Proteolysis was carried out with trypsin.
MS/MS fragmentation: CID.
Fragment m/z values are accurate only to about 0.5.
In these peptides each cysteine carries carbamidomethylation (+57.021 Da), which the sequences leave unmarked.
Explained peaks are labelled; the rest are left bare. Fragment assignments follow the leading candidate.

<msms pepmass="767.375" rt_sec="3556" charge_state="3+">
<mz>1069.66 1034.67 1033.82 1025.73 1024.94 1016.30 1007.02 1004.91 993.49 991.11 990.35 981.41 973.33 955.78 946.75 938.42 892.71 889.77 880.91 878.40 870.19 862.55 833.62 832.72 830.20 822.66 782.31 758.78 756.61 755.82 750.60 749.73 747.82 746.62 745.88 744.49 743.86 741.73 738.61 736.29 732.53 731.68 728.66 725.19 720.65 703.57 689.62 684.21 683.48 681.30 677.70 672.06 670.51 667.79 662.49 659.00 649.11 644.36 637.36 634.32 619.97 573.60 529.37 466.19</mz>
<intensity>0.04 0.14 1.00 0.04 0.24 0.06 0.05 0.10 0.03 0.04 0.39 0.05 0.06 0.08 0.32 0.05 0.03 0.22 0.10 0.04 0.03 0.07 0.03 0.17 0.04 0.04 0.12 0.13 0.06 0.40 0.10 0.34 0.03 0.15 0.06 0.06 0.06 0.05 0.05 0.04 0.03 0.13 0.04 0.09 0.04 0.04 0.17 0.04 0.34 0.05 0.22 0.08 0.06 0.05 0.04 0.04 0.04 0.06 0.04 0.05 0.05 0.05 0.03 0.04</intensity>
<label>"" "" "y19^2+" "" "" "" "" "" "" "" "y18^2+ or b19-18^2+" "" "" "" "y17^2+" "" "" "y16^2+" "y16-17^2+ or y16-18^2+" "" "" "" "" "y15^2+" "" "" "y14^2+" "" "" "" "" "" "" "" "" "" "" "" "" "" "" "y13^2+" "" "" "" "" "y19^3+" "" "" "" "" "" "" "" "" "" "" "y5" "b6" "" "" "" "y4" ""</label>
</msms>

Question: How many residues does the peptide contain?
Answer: It contains 21 residues.

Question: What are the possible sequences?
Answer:
1. SFSSNNTTTNTSSNNVDILKR, very strong